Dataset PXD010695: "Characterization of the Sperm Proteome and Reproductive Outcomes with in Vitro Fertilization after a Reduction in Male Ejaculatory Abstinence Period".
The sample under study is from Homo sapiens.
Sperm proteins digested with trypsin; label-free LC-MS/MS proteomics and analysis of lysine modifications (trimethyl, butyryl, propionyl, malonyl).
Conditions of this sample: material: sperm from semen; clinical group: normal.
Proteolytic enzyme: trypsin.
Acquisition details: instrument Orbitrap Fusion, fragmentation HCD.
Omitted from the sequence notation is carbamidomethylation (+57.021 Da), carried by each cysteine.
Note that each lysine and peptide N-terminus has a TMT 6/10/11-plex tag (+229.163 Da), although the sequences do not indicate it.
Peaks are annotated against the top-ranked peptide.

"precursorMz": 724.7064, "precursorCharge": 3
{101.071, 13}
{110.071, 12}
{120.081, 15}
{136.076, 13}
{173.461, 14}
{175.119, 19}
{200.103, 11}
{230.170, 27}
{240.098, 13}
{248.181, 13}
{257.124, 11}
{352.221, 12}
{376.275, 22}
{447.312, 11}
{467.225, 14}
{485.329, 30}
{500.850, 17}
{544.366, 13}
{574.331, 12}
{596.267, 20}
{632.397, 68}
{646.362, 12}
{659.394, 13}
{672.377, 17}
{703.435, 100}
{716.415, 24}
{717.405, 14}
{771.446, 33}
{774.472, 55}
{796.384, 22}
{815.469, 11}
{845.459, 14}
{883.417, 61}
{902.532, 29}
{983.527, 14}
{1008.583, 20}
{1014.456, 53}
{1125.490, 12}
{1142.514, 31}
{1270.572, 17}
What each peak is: 703.435 [b5]; 632.397 [b4]; 883.417 [y7]; 774.472 [b6]; 1014.456 [y8]; 1142.514 [y9]; 485.329 [b3]; 902.532 [b7]; 230.170 [cleaved tag]; 796.384 [y6]; 596.267 [y4]; 175.119 [y1]; 1270.572 [y10]; 120.081 [imm F]; 467.225 [y3]; 136.076 [imm Y]; 101.071 [imm Q]; 1125.490 [y9-NH3]; 257.124 [QQ internal]; 200.103 [AQ internal]
Shortlist:
#1 ALAFAAQQQMSSIEYER (99%)
Elemental formula: C92[13C]4H151N24[15N]O30S
Bonds covered: 12 of 16
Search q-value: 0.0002
Protein match: Cilia- and flagella-associated protein 47 (CFAP47, Q6ZTR5)
Observed mass: 2171.097 Da